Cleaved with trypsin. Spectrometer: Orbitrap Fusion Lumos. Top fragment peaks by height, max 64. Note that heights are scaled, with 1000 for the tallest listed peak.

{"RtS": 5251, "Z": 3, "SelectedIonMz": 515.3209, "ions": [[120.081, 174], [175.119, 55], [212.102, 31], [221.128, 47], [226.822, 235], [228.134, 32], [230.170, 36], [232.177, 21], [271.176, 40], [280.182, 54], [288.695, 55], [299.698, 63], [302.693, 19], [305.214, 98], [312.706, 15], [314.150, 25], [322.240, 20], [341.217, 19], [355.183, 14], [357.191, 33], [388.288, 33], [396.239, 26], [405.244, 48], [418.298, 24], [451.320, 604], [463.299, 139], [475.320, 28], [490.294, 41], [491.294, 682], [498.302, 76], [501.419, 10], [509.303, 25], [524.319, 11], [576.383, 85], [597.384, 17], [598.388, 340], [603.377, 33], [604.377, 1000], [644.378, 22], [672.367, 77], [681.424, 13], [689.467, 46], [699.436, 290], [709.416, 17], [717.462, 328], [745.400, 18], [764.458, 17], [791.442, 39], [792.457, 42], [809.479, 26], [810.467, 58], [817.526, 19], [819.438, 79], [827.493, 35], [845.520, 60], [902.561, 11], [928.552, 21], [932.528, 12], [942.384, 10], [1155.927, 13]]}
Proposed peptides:
1. [TMTpro]-WLLQTFK[TMTpro] [firm, 99%]
Molecular formula: C63[13C]14H120N12[15N]4O16
Calculated mass: 1542.9419 Da
Mass error: -0.7 ppm
Intensity explained: 75%
Fragment ions: 120.081 = immonium F, 299.698 = y2^2+, 305.214 = cleaved tag, 341.217 = y3-H2O^2+, 405.244 = y4-H2O^2+, 451.320 = y1, 463.299 = a1, 491.294 = b1, 576.383 = a2, 598.388 = y2, 604.377 = b2, 681.424 = y3-H2O, 689.467 = a3, 699.436 = y3, 717.462 = b3, 809.479 = y4-H2O, 810.467 = y4-NH3, 817.526 = a4, 827.493 = y4, 845.520 = b4, 928.552 = b5-H2O